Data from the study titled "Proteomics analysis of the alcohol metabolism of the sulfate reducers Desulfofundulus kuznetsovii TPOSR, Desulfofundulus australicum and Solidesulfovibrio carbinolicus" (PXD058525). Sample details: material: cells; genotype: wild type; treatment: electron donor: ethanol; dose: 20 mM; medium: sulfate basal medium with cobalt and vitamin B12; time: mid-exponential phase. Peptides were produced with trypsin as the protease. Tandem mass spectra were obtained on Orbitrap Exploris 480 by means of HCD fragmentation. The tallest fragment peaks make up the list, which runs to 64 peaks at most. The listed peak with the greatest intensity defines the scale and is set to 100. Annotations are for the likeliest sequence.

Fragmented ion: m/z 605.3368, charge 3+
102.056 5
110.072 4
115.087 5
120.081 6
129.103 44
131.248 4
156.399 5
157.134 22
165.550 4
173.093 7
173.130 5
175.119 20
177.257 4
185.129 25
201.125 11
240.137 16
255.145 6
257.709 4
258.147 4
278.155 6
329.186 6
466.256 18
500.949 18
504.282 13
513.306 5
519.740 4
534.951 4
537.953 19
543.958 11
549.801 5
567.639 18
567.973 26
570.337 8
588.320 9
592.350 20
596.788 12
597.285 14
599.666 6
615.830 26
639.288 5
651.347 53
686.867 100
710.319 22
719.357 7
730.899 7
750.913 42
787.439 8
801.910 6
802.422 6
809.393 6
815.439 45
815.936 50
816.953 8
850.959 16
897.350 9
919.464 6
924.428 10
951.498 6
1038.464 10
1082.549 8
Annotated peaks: y1 (175.119), y4 (504.282), y8^2 (466.256), y11^2 (615.830), y12^2 (651.347), y13^2 (686.867), y14^2 (750.913), y14^3 (500.949), y15^2 (815.439), y15^3 (543.958), y16^2 (850.959), y16^3 (567.639), b2 (185.129), b5 (513.306), a2 (157.134), parent-NH3^3 (599.666), int(SL-CO) (173.130), int(SL) (201.125), int(EK-H2O) (240.137), int(EK) (258.147), int(AEK) (329.186), E immonium (102.056), y16^3 13C (567.973), y15^2 13C (815.936)
ID: LAEKAAGLEGRVDSLER [confident]
Elemental formula: C76H132N24O27 | Calculated monoisotopic mass: 1812.9694 Da | Bonds covered: 9 of 16 | From protein: Cell wall biosynthesis glycosyltransferase (C3Y92_18885, A0A4P6HPG5) | Location: 255-271 | Precursor neutral mass: 1812.989 Da | Residues the ladder does not order: G7-E9, G10-D13, S14-E16
Apparently also in the isolation window: ATNDVATEMMK, 2+, precursor 605.78. Ions: b2 (173.093), y2 (278.155), y5 (639.288), y7 (809.393), y8 (924.428), y9 (1038.464)